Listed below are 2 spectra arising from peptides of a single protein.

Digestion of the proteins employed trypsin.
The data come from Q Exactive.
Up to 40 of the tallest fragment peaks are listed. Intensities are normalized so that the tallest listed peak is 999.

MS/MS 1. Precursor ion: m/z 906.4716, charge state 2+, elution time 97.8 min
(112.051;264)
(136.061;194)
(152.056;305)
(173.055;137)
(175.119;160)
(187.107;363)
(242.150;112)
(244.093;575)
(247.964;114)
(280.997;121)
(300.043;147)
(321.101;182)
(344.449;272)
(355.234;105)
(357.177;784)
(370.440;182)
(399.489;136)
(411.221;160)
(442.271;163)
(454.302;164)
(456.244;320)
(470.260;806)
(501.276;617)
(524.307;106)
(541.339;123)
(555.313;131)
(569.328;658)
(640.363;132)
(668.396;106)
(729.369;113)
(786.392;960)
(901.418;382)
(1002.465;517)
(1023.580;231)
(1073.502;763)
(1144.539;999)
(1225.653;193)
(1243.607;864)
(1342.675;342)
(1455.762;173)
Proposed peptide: DGAILVVAATDGPMPQTR (99%)
Ion assignments:
b2	173.055
y1	175.119
int(GAI)	242.150
b3	244.093
int(GAIL)	355.234
b4	357.177
b5	470.260
y4	501.276
b6	569.328
b7	668.396
y6	729.369
y7	786.392
y8	901.418
y9	1002.465
y10	1073.502
y11	1144.539
y12	1243.607
y13	1342.675
y14	1455.762

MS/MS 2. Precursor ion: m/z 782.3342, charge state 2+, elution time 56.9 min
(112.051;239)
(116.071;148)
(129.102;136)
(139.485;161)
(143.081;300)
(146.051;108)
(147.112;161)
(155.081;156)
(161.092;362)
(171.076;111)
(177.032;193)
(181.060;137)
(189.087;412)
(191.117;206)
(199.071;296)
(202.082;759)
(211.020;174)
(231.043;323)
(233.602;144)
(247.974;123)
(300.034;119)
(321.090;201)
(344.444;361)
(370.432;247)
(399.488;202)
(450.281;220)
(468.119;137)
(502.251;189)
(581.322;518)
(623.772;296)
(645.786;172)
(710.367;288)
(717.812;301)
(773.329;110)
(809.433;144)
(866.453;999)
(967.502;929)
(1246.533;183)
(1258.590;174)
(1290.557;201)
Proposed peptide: STC[Glutathione]TGVEMFRK (90%)
Ion assignments:
y1-H2O	129.102
y1	147.112
a2	161.092
b2-H2O	171.076
b2	189.087
y3	450.281
y4	581.322
y5	710.367
prec-H2O²⁺	773.329
y6	809.433
y7	866.453
y8	967.502

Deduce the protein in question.
Elongation factor Tu (tufA, P0A6N3, Escherichia coli).

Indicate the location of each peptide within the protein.
DGAILVVAATDGPMPQTR (100-117), STCTGVEMFRK (254-264).

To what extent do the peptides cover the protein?
Coverage 7% (29/394 residues).